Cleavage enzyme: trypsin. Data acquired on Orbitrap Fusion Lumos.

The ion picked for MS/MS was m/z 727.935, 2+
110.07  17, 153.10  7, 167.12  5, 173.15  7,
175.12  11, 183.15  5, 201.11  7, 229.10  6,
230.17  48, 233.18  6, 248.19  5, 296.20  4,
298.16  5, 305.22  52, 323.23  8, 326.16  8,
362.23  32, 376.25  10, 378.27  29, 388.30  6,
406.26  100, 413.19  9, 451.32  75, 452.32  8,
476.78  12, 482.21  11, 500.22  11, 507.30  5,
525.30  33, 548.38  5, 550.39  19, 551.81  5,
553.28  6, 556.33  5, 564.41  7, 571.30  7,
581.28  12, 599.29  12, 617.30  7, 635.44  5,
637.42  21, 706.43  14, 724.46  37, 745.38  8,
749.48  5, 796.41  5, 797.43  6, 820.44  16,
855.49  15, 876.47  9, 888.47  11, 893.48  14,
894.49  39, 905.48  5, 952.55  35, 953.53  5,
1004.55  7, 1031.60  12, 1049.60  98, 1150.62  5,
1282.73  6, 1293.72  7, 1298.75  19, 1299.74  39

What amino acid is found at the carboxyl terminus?
K (lysine).

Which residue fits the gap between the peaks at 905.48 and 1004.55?
Taking the difference yields 99.07, in agreement with valine (V), residue mass 99.07.

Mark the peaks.
y1 +K[TMTpro] at 451.32, y2 +V at 550.39, y3 +S at 637.42, y4 +S at 724.46, y5 +M at 855.49, y6 +P at 952.55, y6++ at 476.78, y7 +P at 1049.60, y7++ at 525.30, b1 +[TMTpro]-T at 406.26, b6 at 905.48, b7 +V at 1004.55, y7-H2O at 1031.60, a1 at 378.27, internal-PM-CO at 201.11, internal-PM at 229.10, internal-PPM at 326.16, internal-PPMS at 413.19, internal-PPMSS at 500.22, internal-PPMSSV at 599.29, tag ion at 305.22

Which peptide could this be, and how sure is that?
[TMTpro]-TPPMSSVK[TMTpro]
Match confidence: 99%
Other possibilities: n/a